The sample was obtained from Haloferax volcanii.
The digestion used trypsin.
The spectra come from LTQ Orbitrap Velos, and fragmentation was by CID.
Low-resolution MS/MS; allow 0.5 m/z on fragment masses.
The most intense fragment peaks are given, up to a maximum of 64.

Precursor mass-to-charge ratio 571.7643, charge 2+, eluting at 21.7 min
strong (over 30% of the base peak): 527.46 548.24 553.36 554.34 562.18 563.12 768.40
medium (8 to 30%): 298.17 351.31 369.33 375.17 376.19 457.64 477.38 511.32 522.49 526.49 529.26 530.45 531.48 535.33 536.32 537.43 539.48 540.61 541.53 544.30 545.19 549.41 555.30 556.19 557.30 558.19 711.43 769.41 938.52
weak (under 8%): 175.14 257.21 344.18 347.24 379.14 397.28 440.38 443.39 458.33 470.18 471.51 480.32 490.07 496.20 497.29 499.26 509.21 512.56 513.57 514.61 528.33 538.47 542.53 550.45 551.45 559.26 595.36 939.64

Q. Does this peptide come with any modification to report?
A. Yes, report oxidation on M2.

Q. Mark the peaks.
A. y1 +R (175.14); y3 +SN (376.19); y4 +T (477.38); y5 +A (548.24); y6 +Y (711.43); y7 +G (768.40); y9 +GI (938.52); b4 (375.17); b6 +GY (595.36); a4 (347.24); precursor-H2O²⁺ (563.12); y5+i (549.41); y7+i (769.41); y9+i (939.64)

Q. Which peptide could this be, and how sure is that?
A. GM(+15.99)GIGYATSNR
Chance of being right: 0.99
Also possible: none in contention

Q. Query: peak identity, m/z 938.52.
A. Peak m/z 938.52 -> y9: the last 9 residues (GIGYATSNR), charge 1+.